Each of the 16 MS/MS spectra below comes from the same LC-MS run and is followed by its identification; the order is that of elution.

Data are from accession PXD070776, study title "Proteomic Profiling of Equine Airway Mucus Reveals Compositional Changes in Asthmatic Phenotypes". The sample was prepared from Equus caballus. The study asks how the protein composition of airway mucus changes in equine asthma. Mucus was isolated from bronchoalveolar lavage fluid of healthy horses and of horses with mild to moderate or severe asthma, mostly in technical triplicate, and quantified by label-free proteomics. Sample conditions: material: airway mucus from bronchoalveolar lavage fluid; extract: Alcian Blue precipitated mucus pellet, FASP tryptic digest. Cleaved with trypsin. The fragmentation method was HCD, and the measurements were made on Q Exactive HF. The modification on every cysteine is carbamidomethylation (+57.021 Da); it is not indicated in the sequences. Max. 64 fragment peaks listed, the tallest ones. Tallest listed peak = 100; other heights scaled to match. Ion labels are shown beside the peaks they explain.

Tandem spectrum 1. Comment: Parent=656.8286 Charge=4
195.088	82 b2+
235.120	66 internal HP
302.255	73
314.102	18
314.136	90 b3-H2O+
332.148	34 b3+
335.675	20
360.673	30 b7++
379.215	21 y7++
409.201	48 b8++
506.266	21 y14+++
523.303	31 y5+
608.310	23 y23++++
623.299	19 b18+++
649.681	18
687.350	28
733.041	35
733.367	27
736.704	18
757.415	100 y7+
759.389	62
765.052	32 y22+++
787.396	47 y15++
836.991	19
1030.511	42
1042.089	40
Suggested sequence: GHHPHGPPPHGPPPHGHHPHGPPPR (prob. 90%)
Calculated monoisotopic mass: 2623.2707 Da | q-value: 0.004 | Measured neutral mass: 2623.285 Da

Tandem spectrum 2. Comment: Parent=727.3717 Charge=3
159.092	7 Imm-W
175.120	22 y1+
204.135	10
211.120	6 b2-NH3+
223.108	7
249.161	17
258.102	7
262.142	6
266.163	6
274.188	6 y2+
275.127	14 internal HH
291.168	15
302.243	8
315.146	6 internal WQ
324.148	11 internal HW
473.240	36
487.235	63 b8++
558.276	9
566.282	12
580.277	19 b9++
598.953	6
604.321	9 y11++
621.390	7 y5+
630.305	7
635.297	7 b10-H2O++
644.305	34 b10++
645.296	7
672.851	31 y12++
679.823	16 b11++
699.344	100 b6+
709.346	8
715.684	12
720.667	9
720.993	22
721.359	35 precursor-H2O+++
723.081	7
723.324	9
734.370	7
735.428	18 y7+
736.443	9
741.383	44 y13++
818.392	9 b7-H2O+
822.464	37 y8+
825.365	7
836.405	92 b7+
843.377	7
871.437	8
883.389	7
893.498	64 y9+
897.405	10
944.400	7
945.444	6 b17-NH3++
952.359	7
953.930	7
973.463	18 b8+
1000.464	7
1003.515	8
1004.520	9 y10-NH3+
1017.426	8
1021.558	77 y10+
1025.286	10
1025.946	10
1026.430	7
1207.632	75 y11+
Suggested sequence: ARQEVDHHWQASGGPHIVR (prob. 99%)
Calculated monoisotopic mass: 2179.0784 Da | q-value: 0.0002 | Measured neutral mass: 2179.093 Da

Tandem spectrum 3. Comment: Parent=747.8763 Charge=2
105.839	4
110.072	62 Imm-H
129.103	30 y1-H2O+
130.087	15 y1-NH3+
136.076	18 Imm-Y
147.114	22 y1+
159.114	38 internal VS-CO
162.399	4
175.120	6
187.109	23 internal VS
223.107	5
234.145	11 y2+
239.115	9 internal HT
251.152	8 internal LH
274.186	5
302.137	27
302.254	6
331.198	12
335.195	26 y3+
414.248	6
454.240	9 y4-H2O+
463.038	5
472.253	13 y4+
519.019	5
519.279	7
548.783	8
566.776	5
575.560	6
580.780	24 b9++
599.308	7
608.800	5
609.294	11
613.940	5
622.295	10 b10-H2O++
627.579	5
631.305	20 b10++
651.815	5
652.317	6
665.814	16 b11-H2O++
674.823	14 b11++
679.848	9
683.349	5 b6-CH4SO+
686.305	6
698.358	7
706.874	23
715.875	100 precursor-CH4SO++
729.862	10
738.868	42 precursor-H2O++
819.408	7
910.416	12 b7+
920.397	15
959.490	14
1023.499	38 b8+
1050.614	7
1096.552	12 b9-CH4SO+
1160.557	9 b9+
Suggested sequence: REM[+15.9949]VSQYLHTSK (prob. 90%)
Calculated monoisotopic mass: 1493.7297 Da | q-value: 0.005 | Measured neutral mass: 1493.738 Da

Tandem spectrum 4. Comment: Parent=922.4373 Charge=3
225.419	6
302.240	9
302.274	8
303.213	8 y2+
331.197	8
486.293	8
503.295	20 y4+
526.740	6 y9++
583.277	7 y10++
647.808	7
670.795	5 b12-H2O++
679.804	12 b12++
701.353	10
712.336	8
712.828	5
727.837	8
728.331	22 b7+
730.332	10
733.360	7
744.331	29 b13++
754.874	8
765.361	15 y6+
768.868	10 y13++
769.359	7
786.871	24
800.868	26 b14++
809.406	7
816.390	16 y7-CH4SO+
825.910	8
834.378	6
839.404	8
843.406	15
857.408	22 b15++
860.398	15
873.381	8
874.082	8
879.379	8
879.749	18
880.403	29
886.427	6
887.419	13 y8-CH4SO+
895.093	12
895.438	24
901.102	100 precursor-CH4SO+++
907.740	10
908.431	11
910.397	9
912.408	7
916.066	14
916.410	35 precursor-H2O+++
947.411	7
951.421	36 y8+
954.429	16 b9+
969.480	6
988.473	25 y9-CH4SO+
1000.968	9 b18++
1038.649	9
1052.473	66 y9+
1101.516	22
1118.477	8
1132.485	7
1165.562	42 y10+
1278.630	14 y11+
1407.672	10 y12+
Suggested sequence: ADQGAERPEM[+15.9949]KEEILTADM[+15.9949]DAERK (prob. 90%)
Calculated monoisotopic mass: 2764.2644 Da | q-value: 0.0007 | Measured neutral mass: 2764.290 Da

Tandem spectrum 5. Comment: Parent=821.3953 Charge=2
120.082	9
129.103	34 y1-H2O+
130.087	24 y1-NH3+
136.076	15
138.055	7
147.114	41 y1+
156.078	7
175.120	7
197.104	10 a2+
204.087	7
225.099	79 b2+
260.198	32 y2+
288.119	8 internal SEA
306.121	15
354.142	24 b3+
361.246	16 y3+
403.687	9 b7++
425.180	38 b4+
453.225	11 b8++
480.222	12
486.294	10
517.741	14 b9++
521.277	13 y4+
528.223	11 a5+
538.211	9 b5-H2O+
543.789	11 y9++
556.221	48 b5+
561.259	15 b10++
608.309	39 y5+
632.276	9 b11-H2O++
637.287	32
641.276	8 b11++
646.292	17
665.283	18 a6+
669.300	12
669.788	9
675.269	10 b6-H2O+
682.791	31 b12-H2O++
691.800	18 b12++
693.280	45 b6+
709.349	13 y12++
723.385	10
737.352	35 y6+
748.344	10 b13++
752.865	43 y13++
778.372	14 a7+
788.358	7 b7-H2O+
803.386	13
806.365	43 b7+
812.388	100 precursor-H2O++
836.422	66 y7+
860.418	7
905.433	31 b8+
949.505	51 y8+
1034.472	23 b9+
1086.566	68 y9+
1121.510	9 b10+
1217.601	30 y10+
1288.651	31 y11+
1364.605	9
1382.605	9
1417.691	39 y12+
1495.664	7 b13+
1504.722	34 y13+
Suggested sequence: HSEAMHIVESCTLK (prob. 99%)
Calculated monoisotopic mass: 1640.7651 Da | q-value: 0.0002 | Measured neutral mass: 1640.776 Da

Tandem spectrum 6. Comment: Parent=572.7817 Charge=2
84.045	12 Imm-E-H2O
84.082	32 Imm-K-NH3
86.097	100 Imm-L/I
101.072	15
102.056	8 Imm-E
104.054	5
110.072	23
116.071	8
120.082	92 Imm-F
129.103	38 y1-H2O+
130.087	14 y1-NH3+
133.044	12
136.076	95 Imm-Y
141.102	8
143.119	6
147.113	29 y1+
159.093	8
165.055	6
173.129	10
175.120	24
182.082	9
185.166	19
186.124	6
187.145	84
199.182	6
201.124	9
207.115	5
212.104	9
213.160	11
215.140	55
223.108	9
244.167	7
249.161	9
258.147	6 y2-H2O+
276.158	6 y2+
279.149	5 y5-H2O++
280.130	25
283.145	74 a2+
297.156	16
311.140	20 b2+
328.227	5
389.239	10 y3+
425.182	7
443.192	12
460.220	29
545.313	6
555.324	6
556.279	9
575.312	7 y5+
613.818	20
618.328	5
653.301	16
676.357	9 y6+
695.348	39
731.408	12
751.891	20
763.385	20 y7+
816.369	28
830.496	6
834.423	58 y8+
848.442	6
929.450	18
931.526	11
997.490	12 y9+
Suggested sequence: FYASTGELEK (prob. 99%)
Calculated monoisotopic mass: 1143.5448 Da | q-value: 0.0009 | Measured neutral mass: 1143.549 Da

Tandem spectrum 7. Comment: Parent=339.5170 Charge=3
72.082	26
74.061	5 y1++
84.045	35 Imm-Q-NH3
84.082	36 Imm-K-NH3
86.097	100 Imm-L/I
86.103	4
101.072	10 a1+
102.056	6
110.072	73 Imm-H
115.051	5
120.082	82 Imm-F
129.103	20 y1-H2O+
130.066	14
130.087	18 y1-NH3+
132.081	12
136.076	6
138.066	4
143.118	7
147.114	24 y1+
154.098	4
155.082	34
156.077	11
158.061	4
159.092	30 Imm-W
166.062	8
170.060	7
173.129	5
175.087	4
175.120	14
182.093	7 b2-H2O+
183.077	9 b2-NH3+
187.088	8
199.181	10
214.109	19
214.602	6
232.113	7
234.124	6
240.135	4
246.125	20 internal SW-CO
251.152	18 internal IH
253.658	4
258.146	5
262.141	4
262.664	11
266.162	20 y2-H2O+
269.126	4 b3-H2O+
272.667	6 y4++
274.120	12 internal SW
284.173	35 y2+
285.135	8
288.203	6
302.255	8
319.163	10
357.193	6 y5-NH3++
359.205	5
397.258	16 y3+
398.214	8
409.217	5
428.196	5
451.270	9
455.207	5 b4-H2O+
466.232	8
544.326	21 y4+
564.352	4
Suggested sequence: QASWFIHK (prob. 99%)
Calculated monoisotopic mass: 1015.5240 Da | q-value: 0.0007 | Measured neutral mass: 1015.529 Da

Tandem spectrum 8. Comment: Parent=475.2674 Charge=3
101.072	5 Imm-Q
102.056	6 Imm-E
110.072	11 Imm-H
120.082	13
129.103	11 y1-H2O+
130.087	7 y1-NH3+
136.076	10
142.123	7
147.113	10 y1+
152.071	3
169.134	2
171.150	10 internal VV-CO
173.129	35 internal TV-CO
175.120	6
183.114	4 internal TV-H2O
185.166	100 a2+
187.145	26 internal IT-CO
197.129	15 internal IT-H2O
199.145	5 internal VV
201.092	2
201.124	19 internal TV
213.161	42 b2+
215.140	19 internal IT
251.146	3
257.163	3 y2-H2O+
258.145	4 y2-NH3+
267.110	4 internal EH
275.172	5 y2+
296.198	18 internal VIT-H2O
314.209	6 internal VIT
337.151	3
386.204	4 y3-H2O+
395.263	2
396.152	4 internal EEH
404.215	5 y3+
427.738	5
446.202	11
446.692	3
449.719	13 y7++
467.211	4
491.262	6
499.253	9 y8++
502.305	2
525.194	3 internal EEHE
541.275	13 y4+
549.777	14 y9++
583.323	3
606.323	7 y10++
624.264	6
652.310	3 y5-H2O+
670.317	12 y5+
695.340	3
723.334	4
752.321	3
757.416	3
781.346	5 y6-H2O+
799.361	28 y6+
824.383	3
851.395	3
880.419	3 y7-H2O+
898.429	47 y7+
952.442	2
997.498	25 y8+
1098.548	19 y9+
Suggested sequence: IVITVVEEHEQK (prob. 99%)
Calculated monoisotopic mass: 1422.7718 Da | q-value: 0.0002 | Measured neutral mass: 1422.780 Da

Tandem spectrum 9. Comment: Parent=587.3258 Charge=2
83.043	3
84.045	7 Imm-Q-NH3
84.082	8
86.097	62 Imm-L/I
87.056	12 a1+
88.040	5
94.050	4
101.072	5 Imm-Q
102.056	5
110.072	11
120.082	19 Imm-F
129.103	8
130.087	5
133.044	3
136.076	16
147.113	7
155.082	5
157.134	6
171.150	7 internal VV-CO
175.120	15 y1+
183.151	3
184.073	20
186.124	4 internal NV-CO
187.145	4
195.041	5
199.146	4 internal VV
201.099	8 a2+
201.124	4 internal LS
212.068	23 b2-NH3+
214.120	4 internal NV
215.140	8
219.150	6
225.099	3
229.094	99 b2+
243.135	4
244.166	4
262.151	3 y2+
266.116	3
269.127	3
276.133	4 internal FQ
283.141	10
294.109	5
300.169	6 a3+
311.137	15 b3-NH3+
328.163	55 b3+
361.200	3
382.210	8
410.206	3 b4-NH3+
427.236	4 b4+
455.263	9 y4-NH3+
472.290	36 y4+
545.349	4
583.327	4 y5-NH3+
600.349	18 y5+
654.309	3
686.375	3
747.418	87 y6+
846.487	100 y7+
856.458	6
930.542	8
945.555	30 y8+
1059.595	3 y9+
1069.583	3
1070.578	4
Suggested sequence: NNVVFQPLSR (prob. 99%)
Calculated monoisotopic mass: 1172.6302 Da | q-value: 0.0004 | Measured neutral mass: 1172.637 Da

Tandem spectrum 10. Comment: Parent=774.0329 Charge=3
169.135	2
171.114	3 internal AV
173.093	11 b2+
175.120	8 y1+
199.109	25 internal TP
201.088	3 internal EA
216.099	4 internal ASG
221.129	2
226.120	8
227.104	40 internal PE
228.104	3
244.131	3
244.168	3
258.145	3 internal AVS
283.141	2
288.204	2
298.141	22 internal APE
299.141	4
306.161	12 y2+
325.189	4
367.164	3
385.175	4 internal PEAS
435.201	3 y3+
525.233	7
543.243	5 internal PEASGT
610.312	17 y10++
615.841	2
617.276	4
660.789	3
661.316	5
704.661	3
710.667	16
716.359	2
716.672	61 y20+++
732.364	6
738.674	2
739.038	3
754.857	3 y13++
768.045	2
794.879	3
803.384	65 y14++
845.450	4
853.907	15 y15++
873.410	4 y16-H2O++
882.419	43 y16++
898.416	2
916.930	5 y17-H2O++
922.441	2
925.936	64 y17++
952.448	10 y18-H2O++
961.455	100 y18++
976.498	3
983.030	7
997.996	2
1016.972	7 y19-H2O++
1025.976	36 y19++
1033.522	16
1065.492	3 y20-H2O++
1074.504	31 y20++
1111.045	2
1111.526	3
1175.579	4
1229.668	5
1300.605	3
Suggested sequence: TAPEASGTPSSDAVSRLEEEMR (prob. 99%)
Calculated monoisotopic mass: 2319.0649 Da | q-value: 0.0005 | Measured neutral mass: 2319.077 Da

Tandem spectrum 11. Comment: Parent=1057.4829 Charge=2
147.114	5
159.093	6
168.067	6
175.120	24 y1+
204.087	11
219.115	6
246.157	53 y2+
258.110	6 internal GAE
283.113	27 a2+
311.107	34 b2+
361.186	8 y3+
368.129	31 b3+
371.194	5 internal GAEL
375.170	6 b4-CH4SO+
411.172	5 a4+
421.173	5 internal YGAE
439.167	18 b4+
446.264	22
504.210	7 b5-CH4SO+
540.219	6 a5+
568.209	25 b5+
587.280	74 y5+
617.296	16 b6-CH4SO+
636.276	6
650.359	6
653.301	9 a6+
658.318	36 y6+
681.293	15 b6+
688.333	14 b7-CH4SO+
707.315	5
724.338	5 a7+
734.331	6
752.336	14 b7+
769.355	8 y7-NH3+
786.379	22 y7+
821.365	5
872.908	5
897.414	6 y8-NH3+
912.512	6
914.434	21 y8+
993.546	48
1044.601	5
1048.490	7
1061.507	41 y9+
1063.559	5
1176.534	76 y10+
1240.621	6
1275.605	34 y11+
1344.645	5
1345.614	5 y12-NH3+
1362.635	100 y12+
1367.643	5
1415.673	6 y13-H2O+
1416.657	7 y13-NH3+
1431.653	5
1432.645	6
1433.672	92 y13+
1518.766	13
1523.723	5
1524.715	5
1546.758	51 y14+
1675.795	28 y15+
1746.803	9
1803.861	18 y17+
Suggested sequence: M[+15.9949]YGAELASVDFQQAPEDAR (prob. 99%)
Calculated monoisotopic mass: 2112.9422 Da | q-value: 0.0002 | Measured neutral mass: 2112.951 Da

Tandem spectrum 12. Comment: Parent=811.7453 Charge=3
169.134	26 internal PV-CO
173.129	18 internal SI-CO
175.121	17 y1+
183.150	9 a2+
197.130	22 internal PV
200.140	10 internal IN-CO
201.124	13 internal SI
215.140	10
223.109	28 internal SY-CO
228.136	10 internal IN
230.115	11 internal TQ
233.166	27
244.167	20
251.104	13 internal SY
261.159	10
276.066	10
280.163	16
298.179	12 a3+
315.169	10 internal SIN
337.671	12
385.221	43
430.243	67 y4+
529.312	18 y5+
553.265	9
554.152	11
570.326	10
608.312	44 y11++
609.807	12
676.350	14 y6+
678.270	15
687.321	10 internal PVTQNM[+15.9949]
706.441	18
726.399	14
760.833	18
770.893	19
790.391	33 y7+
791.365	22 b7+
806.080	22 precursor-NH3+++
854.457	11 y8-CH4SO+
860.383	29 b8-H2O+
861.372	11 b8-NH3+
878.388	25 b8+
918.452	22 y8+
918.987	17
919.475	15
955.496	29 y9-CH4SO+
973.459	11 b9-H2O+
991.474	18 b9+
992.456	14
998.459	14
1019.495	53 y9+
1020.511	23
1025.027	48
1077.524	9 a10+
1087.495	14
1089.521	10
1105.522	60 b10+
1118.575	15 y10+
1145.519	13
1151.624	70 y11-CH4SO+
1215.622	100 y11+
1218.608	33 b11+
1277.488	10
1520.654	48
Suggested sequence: LPDSSYQSINIPVTQNM[+15.9949]VPSAR (prob. 99%)
Calculated monoisotopic mass: 2432.2006 Da | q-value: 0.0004 | Measured neutral mass: 2432.214 Da

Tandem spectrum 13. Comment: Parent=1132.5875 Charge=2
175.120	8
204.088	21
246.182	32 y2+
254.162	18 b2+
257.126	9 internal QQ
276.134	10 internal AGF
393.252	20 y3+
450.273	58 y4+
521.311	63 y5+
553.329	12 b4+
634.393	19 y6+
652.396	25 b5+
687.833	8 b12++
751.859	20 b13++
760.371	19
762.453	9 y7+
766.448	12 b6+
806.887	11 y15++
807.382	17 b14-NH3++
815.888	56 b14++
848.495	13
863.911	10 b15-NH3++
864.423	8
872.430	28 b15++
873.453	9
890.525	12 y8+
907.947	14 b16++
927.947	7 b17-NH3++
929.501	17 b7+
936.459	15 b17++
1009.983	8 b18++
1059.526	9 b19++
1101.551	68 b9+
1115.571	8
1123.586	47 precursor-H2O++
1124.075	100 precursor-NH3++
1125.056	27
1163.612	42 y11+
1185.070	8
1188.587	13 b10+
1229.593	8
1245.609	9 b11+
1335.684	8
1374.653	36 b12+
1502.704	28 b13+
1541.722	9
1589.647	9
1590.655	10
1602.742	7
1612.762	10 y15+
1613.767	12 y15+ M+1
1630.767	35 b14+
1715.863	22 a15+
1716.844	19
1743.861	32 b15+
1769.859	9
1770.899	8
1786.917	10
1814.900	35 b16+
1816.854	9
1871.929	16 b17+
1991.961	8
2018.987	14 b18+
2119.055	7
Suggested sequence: RPWLVNYGDSGEQQIAGFVK (prob. 99%)
Calculated monoisotopic mass: 2263.1386 Da | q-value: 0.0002 | Measured neutral mass: 2263.160 Da

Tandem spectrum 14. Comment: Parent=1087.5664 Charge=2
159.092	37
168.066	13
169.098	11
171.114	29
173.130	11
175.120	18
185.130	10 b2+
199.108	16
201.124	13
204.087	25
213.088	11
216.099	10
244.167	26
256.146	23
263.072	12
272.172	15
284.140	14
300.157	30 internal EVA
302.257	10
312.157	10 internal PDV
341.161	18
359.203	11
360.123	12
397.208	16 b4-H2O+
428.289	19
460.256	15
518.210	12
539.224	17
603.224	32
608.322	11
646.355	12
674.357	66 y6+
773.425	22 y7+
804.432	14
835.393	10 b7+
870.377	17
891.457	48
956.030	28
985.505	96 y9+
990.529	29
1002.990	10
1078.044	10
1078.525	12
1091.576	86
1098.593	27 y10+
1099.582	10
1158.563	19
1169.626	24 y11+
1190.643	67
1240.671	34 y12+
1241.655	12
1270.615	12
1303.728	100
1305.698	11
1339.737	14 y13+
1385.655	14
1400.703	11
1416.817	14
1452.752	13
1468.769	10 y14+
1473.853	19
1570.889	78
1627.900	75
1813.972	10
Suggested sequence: AIETYQEVAALPDVPADLMK (prob. 90%)
Calculated monoisotopic mass: 2173.0977 Da | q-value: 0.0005 | Measured neutral mass: 2173.118 Da

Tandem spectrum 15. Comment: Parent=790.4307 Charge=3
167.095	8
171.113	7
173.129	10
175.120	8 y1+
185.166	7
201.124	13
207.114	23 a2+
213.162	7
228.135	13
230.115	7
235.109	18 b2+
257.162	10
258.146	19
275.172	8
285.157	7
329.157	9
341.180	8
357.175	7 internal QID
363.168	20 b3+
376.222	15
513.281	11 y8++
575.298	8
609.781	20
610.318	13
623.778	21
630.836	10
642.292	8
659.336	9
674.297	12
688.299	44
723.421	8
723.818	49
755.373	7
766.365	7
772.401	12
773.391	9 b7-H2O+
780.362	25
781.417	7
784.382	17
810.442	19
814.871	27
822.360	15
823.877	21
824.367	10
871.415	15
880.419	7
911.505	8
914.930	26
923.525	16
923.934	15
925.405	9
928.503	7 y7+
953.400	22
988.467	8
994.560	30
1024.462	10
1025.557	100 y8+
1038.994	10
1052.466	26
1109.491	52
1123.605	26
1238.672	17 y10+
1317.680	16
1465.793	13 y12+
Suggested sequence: AYQIDTVINLNVPFEVIQHR (prob. 90%)
Calculated monoisotopic mass: 2368.2539 Da | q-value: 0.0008 | Measured neutral mass: 2368.270 Da

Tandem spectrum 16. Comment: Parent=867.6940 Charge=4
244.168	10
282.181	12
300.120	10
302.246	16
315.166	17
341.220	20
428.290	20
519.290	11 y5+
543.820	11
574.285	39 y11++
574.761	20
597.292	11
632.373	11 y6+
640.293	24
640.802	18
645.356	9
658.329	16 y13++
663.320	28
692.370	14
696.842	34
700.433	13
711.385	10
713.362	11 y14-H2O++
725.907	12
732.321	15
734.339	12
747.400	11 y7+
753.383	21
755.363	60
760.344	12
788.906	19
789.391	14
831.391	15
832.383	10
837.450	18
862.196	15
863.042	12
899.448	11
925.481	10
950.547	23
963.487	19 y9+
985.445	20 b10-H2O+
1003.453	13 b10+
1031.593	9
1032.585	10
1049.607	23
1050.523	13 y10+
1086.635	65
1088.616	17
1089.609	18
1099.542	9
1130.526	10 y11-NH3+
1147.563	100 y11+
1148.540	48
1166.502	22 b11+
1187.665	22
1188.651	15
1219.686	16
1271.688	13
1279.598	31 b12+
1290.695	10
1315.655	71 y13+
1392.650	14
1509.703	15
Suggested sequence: APSAEVEMTSYLLLAYLTAQPAPSSEDLSVASR (prob. 90%)
Calculated monoisotopic mass: 3466.7178 Da | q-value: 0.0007 | Measured neutral mass: 3466.747 Da